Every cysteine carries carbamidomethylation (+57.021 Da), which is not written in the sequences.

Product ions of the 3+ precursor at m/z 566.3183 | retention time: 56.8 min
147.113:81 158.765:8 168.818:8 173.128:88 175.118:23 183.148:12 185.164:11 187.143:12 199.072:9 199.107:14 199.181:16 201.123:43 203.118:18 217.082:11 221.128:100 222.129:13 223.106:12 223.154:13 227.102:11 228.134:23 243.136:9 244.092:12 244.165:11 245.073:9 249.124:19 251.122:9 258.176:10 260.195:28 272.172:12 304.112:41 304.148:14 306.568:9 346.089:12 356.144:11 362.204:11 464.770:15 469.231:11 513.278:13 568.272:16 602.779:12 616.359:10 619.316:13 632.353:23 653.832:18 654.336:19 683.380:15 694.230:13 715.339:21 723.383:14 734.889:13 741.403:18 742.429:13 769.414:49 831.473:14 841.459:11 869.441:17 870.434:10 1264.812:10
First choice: TFNIRHPEELSLLK
ID confidence: 0.99
Modified residues: none; Protein: FERM domain containing kindlin 2 (FERMT2, A0AAA9SXS5); Taxon: Bos taurus; Order not shown by the fragments: T1-F2, N3-R5, E8-L10
Interpreted peaks: 147.11 y1 | 187.14 y3++ | 221.13 a2 | 222.13 a2 M+1 | 249.12 b2 | 260.20 y2 | 356.14 int(PEE) | 464.77 y8++ | 469.23 int(PEEL) | 619.32 b10++ | 632.35 b5 | 653.83 b11-H2O++ | 654.34 b11-H2O++ M+1 | 769.41 b6 | 831.47 y7

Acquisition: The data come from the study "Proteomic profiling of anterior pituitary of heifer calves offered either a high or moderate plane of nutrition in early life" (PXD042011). The sample is from Bos taurus. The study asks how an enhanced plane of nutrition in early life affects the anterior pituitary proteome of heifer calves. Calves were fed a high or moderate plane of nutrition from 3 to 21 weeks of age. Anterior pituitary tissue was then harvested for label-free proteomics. Sample details: material: anterior pituitary; treatment: high plane of nutrition; time: 21 weeks of age. The peptides result from digestion with trypsin. Acquired on Q Exactive HF with HCD.